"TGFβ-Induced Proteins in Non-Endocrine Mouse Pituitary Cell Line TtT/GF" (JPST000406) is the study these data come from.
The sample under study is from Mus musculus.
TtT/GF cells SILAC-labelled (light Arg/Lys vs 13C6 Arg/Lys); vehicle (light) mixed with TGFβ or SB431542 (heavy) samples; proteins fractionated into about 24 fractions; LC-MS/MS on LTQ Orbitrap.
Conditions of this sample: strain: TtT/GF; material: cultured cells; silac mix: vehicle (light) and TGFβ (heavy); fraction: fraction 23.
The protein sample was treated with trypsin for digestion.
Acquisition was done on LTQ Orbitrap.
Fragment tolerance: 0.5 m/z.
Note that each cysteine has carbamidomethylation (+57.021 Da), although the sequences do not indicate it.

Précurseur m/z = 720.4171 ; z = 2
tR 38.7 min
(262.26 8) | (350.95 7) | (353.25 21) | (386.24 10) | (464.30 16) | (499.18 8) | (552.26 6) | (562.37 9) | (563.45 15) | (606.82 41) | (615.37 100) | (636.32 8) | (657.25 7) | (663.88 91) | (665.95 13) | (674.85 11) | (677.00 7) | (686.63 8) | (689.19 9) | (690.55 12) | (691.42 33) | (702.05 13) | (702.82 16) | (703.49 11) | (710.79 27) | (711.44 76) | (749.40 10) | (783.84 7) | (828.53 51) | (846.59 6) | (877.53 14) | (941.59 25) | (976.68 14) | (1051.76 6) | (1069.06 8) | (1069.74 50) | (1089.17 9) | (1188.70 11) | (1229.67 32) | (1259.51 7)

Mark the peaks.
353.25 → b3-H2O
464.30 → y4
499.18 → b4
563.45 → y5
615.37 → y10++
663.88 → y11++
691.42 → y6
711.44 → precursor-H2O++
749.40 → b6
828.53 → y7
877.53 → b7
941.59 → y8
1051.76 → y9-H2O
1069.74 → y9
1188.70 → b10
1229.67 → y10

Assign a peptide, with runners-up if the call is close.
1) LPCQLHQVIVAR[+6.0201]: near certain, 99%

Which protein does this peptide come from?
Calpain-2 catalytic subunit (Capn2, O08529), residues 638 to 649.